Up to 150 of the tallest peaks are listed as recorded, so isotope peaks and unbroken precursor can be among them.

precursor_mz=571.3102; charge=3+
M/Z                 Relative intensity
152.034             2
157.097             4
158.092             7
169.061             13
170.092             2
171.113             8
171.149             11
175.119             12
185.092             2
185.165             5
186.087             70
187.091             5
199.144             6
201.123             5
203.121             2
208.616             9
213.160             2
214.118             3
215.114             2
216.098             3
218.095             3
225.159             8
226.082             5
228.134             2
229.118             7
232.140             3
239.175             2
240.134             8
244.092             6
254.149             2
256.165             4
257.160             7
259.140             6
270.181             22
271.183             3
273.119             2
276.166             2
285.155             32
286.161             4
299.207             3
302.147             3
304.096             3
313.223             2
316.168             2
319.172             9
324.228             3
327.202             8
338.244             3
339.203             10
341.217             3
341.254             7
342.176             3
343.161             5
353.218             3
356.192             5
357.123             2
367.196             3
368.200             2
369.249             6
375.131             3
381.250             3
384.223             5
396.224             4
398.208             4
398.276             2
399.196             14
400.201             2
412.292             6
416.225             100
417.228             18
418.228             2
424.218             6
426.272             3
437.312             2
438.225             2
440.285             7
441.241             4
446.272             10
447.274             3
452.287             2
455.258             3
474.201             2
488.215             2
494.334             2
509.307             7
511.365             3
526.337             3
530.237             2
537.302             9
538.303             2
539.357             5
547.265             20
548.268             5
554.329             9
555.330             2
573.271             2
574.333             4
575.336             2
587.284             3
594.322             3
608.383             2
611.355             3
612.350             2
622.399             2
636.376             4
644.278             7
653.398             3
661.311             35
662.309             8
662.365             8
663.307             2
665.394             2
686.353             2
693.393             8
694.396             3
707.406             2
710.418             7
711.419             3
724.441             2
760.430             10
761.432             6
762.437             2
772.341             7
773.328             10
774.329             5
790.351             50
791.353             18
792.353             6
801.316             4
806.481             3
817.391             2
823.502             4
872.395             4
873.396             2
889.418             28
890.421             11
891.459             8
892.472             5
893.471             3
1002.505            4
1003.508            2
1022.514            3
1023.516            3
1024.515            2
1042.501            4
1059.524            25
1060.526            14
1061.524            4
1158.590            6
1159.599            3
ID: ANVVGLVGLVENMPSGR 99%
Modifications: none | Chemical formula: C73H126N22O23S | Protein: Probable cytosol aminopeptidase (pepA, Q5LQN5) | Protein positions: 303-319 | Organism: Ruegeria pomeroyi
Assignments: internal-VG = 157.097 | a2 = 158.092 | b2-NH3 = 169.061 | internal-GL = 171.113 | y1 = 175.119 | internal-PS = 185.092 | internal-LV-CO = 185.165 | b2 = 186.087 | b2 isotope = 187.091 | internal-VE-CO = 201.123 | y4++ = 208.616 | internal-LV = 213.160 | internal-NV = 214.118 | y2-NH3 = 215.114 | internal-EN-CO = 216.098 | internal-EN-H2O = 226.082 | internal-VE = 229.118 | y2 = 232.140 | internal-EN = 244.092 | a3 = 257.160 | internal-VGL = 270.181 | internal-VGL isotope = 271.183 | b3 = 285.155 | b3 isotope = 286.161 | y3-NH3 = 302.147 | y3 = 319.172 | internal-GLVG = 327.202 | internal-VEN = 343.161 | internal-ENM-H2O = 357.123 | b4-NH3 = 367.196 | internal-VVGL = 369.249 | internal-ENM = 375.131 | b4 = 384.223 | y4-NH3 = 399.196 | y4-NH3 isotope = 400.201 | y4 = 416.225 | y4 isotope = 417.228 | y4 2nd isotope = 418.228 | b5-NH3 = 424.218 | b5 = 441.241 | internal-VENM = 474.201 | a6 = 526.337 | y5-NH3 = 530.237 | b6-NH3 = 537.302 | b6-NH3 isotope = 538.303 | y5 = 547.265 | y5 isotope = 548.268 | b6 = 554.329 | b6 isotope = 555.330 | b7-NH3 = 636.376 | y6-NH3 = 644.278 | b7 = 653.398 | y6 = 661.311 | y6 isotope = 662.309 | y6 2nd isotope = 663.307 | b8-NH3 = 693.393 | b8-NH3 isotope = 694.396 | b8 = 710.418 | b8 isotope = 711.419 | y7-H2O = 772.341 | y7-NH3 = 773.328 | y7-NH3 isotope = 774.329 | y7 = 790.351 | y7 isotope = 791.353 | y7 2nd isotope = 792.353 | b9-NH3 = 806.481 | b9 = 823.502 | y8-NH3 = 872.395 | y8-NH3 isotope = 873.396 | y8 = 889.418 | y8 isotope = 890.421 | y9 = 1002.505 | y9 isotope = 1003.508 | y10-NH3 = 1042.501 | y10 = 1059.524 | y10 isotope = 1060.526 | y10 2nd isotope = 1061.524 | y11 = 1158.590 | y11 isotope = 1159.599
Probably co-isolated: VVGDMALMMVSQGLTR/3 at m/z 569.96, with b2 = 199.144 | b3 = 256.165 | y2 = 276.166 | y4 = 446.272 | b6 = 573.271 | y5 = 574.333 | b7 = 686.353 | y7 = 760.430 | b8 = 817.391 | y9 = 1022.514

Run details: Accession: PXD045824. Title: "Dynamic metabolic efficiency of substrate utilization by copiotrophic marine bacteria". The study's record names Alteromonas macleodii and Ruegeria pomeroyi DSS-3. Conditions of this sample: strain: DSS-3; material: cells; medium: acetate. Cleavage enzyme: trypsin. Instrument used: Orbitrap Fusion.